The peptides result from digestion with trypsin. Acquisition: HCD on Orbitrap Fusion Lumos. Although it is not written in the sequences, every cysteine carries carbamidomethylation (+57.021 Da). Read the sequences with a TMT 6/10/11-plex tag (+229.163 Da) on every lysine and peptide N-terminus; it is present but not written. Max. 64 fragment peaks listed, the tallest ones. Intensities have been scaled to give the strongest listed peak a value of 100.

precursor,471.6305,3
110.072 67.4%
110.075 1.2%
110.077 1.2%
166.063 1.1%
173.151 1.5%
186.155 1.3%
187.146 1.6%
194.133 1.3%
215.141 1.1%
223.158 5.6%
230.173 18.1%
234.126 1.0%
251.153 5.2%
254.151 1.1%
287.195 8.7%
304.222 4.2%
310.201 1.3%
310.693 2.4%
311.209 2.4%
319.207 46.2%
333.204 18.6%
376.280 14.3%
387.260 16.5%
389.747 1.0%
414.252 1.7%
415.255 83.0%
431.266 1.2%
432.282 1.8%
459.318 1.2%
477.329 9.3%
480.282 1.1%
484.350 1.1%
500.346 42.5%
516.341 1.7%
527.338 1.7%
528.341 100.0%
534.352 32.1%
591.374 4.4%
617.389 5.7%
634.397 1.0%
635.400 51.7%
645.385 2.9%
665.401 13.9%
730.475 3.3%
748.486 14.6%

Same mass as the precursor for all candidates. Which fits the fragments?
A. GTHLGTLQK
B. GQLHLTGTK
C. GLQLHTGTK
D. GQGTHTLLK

Result: B, GQLHLTGTK. Matched b and y ions: 2 for A, 11 for B, 7 for C and 3 for D.

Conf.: 0.99
Fragment matches: y1 at 376.280 | y2 at 477.329 | y3 at 534.352 | y4 at 635.400 | y5 at 748.486 | b1 at 287.195 | b2 at 415.255 | b3 at 528.341 | b4 at 665.401 | b4 2+ at 333.204 | b5 2+ at 389.747 | y2-H2O at 459.318 | y3-H2O at 516.341 | y4-H2O at 617.389 | y5-H2O at 730.475 | b6-H2O 2+ at 431.266 | a2 at 387.260 | a3 at 500.346 | int LT-CO at 187.146 | int LT at 215.141 | int LH-CO at 223.158 | int LH at 251.153 | imm H at 110.072 | intact tag at 230.173